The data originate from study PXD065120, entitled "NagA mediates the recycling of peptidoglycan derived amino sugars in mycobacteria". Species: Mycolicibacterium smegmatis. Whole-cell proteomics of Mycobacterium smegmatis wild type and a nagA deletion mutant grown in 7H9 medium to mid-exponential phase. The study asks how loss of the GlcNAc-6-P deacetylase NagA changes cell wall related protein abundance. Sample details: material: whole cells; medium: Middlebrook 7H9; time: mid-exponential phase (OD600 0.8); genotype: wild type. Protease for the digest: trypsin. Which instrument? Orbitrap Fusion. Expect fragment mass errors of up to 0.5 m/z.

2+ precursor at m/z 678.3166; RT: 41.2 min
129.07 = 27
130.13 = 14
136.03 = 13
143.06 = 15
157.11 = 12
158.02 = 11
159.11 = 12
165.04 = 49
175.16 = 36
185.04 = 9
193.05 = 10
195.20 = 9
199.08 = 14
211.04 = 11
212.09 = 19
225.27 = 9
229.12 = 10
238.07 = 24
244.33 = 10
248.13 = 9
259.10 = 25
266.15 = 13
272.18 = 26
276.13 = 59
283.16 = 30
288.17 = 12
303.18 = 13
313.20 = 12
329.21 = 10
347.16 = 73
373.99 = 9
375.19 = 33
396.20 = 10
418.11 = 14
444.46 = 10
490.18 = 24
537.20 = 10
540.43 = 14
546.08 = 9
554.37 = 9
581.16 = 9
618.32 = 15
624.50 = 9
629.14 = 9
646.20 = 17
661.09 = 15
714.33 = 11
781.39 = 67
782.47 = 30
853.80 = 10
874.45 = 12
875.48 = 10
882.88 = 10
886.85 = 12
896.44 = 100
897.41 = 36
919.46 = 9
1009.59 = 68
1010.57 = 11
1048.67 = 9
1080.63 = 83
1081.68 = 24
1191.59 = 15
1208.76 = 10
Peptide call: M[+15.9949]QAIDYQDSLR (high)
Mods: oxidation on M1
Chemical formula: C56H90N16O21S
Error: -0.1 ppm
Explained intensity: 57%
Bond coverage: 10 of 10
Neutral mass: 1354.619 Da
Residues whose order the peaks leave open: none
Labelled peaks: y1 at 175.16, y2 at 288.17, y3 at 375.19, y4 at 490.18, y5 at 618.32, y6 at 781.39, y7 at 896.44, y8 at 1009.59, y9 at 1080.63, y10 at 1208.76, b2 at 276.13, b3 at 347.16, y1-H2O at 157.11, y10-NH3 at 1191.59, b2-NH3 at 259.10, b3-H2O at 329.21, a2 at 248.13, immonium Y at 136.03, y6 M+1 at 782.47, y7 M+1 at 897.41, y8 M+1 at 1010.57, y9 M+1 at 1081.68